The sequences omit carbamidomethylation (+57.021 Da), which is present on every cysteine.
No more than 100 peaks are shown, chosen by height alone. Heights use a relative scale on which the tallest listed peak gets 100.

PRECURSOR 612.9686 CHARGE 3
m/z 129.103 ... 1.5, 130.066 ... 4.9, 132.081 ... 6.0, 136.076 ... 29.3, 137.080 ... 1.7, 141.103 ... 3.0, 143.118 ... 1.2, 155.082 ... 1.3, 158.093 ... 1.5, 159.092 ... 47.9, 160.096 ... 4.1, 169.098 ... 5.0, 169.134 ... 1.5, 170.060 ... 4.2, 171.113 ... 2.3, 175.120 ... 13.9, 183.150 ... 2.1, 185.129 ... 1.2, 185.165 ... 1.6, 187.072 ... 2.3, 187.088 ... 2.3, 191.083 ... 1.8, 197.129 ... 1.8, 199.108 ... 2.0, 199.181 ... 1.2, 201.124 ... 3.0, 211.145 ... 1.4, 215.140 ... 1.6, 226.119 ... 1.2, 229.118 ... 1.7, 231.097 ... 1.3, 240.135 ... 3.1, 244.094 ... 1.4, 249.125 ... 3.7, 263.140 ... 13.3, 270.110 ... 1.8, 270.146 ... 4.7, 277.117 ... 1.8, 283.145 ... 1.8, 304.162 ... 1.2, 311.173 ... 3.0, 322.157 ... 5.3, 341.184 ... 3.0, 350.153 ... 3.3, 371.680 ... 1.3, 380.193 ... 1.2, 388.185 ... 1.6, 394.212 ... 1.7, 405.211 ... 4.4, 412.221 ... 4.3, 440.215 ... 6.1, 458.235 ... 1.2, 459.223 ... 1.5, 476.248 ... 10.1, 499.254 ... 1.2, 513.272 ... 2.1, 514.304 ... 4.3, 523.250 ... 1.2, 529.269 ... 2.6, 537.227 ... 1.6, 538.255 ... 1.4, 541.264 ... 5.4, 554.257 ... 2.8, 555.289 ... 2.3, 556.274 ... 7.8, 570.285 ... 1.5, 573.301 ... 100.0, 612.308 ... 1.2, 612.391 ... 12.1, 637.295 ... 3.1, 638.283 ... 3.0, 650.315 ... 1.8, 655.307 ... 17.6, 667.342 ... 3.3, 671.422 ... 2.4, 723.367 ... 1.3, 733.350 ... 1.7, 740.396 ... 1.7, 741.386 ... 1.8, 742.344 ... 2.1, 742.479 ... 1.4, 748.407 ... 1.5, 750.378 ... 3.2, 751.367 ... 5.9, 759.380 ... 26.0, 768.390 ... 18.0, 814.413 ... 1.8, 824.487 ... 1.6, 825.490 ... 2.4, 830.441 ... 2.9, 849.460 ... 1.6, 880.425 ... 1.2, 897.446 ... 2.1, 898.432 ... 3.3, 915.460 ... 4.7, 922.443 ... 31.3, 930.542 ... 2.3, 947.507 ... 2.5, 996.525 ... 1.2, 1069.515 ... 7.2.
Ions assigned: 573.30 is y5; 159.09 is imm W; 922.44 is y7; 136.08 is imm Y; 759.38 is y6; 768.39 is b8; 655.31 is b7; 175.12 is y1; 476.25 is y4; 556.27 is y5-NH3; 1069.52 is y8; 440.22 is PAAAE internal; 751.37 is b8-NH3; 541.26 is b6; 322.16 is YW-CO internal; 169.10 is PA internal; 915.46 is b9; 270.15 is b3; 405.21 is y3; 412.22 is b5; 160.10 is imm W isotope; 898.43 is b9-NH3; 350.15 is YW internal; 750.38 is b8-H2O; 637.30 is b7-H2O; 240.14 is PAA internal; 638.28 is b7-NH3; 311.17 is PAAA internal; 141.10 is PA-CO internal; 341.18 is b4; 554.26 is PAAAEN internal; 555.29 is y5-H2O; 171.11 is a2; 513.27 is a6; 897.45 is b9-H2O; 199.11 is b2; 740.40 is a8; 137.08 is imm Y isotope; 394.21 is b5-H2O; 388.19 is y3-NH3; 459.22 is y4-NH3; 158.09 is y1-NH3; 244.09 is EN internal; 231.10 is TE internal; 371.68 is y6-NH3++; 523.25 is b6-H2O; 458.24 is y4-H2O; 304.16 is y2; 380.19 is y6++
Peptide call: TPAAAENLFYWPATER [secure]
Modifications: none | Monoisotopic mass: 1835.8842 Da | Precursor mass error: -0.2 ppm | Bond coverage: 14 of 15 | Protein match: Secreted protein (SRIMR7_38475, A0ABY3ZCP7) | Protein's organism: Streptomyces rimosus | Neutral mass: 1835.884 Da

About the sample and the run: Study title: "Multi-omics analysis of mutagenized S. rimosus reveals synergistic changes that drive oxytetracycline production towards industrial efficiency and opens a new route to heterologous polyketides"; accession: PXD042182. Taxonomy: Streptomyces rimosus subsp. rimosus. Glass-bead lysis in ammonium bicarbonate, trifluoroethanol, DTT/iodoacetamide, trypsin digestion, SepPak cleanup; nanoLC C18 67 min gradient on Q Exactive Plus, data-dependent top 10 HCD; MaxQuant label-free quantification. The sample: material: cells. The enzyme used for digestion was trypsin. Where isotope peaks gave a fragment's charge, it was converted to its singly charged m/z.